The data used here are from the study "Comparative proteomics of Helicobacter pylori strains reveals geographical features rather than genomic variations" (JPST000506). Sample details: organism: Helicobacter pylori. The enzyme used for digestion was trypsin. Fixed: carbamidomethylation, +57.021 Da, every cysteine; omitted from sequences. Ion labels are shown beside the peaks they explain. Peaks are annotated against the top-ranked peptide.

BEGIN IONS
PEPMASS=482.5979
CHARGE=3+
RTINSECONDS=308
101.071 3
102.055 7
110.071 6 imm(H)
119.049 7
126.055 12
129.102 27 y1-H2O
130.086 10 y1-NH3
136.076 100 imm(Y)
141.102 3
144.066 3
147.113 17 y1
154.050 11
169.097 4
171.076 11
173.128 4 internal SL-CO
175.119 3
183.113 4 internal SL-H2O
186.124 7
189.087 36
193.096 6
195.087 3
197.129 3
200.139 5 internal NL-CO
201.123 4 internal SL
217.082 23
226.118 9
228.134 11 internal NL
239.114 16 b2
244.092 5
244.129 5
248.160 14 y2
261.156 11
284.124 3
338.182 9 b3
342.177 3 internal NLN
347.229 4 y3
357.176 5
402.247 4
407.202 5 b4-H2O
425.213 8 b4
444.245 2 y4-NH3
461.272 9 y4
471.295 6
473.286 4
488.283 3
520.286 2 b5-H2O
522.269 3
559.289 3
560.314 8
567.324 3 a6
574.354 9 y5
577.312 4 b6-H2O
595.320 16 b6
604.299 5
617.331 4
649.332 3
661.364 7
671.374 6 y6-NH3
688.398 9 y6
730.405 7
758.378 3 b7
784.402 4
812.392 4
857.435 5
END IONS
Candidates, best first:
- THVSLGYNLNVTK, probability 0.99
Chemical formula: C64H104N18O20
Error: +3.1 ppm
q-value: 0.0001
From protein: Outer membrane protein assembly factor BamA (bamA, O25369)
Protein positions: 577-589
Species: Helicobacter pylori
Measured neutral mass: 1444.772 Da
Residues the ladder does not order: T1-H2, L5-G6
Looks chimeric with: IDQLNEATSAINR, charge 3, m/z 482.25; its peaks: y1 at 175.119 | b3 at 357.176 | y3 at 402.247 | y4 at 473.286 | y5 at 560.314 | y6 at 661.364